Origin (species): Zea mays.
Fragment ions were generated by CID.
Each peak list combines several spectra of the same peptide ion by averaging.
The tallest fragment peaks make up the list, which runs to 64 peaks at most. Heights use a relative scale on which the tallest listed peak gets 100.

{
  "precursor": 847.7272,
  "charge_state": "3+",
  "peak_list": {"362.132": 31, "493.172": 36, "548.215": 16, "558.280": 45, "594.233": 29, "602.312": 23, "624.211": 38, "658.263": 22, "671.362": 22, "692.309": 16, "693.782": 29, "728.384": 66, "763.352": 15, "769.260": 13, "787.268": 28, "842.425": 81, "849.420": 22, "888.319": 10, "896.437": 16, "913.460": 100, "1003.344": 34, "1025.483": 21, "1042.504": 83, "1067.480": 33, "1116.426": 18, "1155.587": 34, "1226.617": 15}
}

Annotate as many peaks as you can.
558.280	y5
671.362	y6 +I
728.384	y7 +G
842.425	y8 +N
913.460	y9 +A
1042.504	y10 +E
1155.587	y11 +L
1226.617	y12 +A
362.132	b3 +TME
493.172	b4 +M
624.211	b5 +M
787.268	b6 +Y
888.319	b7 +T
1003.344	b8 +D
1116.426	b9 +I
896.437	y9-NH3
1025.483	y10-NH3
769.260	b6-H2O

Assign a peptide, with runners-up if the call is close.
TMEMMYTDIAQALEANGIEANPK, confident, 99%

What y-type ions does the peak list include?
y5, y6, y7, y8, y9, y10, y11 and y12.

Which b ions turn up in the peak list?
b3, b4, b5, b6, b7, b8 and b9.

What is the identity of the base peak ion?
The ion y9 accounts for m/z 913.460: the last 9 residues (ANGIEANPK), charge 1+.